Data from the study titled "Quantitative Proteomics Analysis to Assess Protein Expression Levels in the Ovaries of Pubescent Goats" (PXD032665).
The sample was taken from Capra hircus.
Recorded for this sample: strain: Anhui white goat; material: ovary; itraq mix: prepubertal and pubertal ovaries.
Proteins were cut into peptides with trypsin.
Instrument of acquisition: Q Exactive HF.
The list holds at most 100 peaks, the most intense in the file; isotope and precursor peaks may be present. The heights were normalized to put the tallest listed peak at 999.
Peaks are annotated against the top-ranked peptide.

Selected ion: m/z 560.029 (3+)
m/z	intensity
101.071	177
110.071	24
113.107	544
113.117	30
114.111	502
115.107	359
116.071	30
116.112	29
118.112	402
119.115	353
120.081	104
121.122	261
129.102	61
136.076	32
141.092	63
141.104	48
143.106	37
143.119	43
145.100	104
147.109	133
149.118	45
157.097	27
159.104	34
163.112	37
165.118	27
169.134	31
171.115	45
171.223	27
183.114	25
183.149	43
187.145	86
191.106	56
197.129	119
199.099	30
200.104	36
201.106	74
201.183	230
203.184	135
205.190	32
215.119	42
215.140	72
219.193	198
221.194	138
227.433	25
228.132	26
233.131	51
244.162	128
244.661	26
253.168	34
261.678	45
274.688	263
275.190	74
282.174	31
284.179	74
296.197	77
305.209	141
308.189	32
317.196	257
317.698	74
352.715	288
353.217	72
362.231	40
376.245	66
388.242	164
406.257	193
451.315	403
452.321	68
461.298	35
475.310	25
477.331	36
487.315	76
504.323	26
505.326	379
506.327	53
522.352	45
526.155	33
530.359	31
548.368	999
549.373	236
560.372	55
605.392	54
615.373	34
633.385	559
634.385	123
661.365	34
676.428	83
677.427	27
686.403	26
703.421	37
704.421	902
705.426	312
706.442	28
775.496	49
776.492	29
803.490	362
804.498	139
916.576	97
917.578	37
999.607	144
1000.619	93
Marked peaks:
| m/z | ion |
|---|---|
| 451.315 | y1 +K[iTRAQ8plex] |
| 548.368 | y2 +P |
| 274.688 | y2++ |
| 406.257 | b1 +[iTRAQ8plex]-T |
| 505.326 | b2 +V |
| 633.385 | b3 +Q |
| 704.421 | b4 +A |
| 803.490 | b5 +V |
| 916.576 | b6 +L |
| 530.359 | y2-H2O |
| 487.315 | b2-H2O |
| 615.373 | b3-H2O |
| 999.607 | b7-H2O |
| 477.331 | a2 |
| 605.392 | a3 |
| 676.428 | a4 |
| 775.496 | a5 |
| 187.145 | internal-LT-CO |
| 197.129 | internal-LT-H2O |
| 200.104 | internal-QA |
| 215.140 | internal-LT |
| 228.132 | internal-VQ |
| 101.071 | imm(Q) |
| 305.209 | whole tag |
| 113.107 | reporter ion |
| 113.117 | reporter ion |
| 114.111 | reporter ion |
| 115.107 | reporter ion |
| 116.112 | reporter ion |
| 118.112 | reporter ion |
| 119.115 | reporter ion |
| 121.122 | reporter ion |
| 275.190 | y2++ M+1 |
| 452.321 | y1 M+1 |
| 506.327 | b2 M+1 |
| 549.373 | y2 M+1 |
| 634.385 | b3 M+1 |
| 677.427 | a4 M+1 |
| 705.426 | b4 M+1 |
| 776.492 | a5 M+1 |
| 804.498 | b5 M+1 |
| 917.578 | b6 M+1 |
| 1000.619 | b7-H2O M+1 |
Rank 1: [iTRAQ8plex]-TVQAVLTIPK[iTRAQ8plex] (confidence 99%)
Calculated mass: 1677.0650 Da; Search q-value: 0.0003; Order not fixed by the main ion series: T7-I8